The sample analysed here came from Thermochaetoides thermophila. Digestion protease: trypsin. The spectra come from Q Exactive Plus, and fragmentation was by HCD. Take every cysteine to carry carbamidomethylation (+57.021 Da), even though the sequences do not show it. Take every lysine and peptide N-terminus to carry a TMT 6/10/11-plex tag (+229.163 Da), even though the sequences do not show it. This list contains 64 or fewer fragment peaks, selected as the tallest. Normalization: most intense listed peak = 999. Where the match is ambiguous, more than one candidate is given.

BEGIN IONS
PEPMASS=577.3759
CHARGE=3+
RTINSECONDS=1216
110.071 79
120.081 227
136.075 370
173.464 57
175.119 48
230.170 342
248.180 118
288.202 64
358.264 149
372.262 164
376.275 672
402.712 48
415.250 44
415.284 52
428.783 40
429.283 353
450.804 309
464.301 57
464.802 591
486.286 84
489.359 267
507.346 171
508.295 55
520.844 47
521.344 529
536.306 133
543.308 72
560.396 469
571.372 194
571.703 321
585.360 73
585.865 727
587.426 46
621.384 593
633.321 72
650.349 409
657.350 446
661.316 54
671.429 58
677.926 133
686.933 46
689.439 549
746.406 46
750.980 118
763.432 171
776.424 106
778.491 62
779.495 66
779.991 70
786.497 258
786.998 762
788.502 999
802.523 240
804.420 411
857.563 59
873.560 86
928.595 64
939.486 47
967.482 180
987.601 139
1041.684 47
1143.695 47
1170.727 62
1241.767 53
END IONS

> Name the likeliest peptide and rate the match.
KGVNALEAIK (prob. 99%)

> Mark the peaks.
mz,ion
585.865,b7^2
376.275,y1
621.384,b8^2
464.802,b5^2
689.439,y4
521.344,b6^2
560.396,y3
429.283,b4^2
230.170,intact tag
571.703,precursor-17^3
489.359,y2
802.523,y5
571.372,precursor-18^3
372.262,b3^2
358.264,y1-18
987.601,y7
677.926,b9^2
873.560,y6
928.595,b5
1170.727,b7
857.563,b4
671.429,y4-18
1241.767,b8
1041.684,b6
1143.695,y9
587.426,b1
Apparently also in the isolation window: NAAGNFYINCK, 3+, precursor 577.31. Ions: b2 415.250, b3 486.286, y2 536.306, b4 543.308, y3 650.349, b5 657.350, y4 763.432, b6 804.420, b7 967.482